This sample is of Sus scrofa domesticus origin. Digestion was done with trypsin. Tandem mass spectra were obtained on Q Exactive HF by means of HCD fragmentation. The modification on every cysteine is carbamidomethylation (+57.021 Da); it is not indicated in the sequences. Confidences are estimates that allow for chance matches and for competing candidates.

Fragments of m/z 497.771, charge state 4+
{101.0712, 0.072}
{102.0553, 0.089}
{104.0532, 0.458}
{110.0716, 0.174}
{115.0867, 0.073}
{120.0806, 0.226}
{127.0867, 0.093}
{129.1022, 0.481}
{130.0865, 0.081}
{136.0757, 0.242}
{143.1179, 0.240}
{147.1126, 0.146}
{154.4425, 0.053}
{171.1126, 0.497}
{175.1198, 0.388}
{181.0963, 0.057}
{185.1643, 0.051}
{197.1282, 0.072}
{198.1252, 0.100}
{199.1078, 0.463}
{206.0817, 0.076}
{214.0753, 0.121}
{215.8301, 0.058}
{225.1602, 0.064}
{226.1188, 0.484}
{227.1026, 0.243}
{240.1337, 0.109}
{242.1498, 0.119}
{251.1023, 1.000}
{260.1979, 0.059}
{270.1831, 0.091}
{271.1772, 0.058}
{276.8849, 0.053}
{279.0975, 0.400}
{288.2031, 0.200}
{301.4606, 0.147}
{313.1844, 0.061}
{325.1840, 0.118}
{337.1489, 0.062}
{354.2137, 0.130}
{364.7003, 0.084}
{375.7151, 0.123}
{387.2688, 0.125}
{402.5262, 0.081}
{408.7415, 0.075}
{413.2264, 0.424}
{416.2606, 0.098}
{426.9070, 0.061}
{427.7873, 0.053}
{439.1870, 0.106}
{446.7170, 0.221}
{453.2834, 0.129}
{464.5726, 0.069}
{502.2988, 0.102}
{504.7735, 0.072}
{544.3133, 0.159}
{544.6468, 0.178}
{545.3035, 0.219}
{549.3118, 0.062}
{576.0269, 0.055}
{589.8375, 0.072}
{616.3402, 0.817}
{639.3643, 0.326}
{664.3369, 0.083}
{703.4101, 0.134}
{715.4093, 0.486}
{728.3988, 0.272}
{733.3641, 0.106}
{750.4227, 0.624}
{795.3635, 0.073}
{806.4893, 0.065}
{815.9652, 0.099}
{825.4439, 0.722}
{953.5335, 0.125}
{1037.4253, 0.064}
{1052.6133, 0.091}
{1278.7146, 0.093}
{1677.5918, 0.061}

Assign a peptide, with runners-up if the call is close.
MPEPQKPQVKPPEDIVR (confidence 98%)

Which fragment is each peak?
101.0712 imm Q, 102.0553 imm E, 104.0532 imm M, 175.1198 y(1), 325.1840 int PQV, 354.2137 int PQK, 364.7003 y(6)(2+), 387.2688 y(3), 413.2264 y(7)(2+), 453.2834 int KPQV, 502.2988 y(4), 544.3133 y(14)(3+), 544.6468 y(14)(3+) isotope, 639.3643 y(11)(2+), 703.4101 y(12)(2+), 728.3988 y(6), 815.9652 y(14)(2+), 825.4439 y(7), 953.5335 y(8), 1052.6133 y(9)

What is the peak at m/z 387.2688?
The signal at m/z 387.2688 is annotated y(3): the last 3 residues (IVR), charge 1+.

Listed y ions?
y1, y3, y4, y6, y7, y8, y9, y11, y12 and y14.

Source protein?
Zona occludens protein 1 (TJP1, A0A8D0VFE9), residues 1418 to 1434; the same sequence is also encoded elsewhere (other genes: 5).

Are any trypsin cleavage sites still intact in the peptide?
None were missed.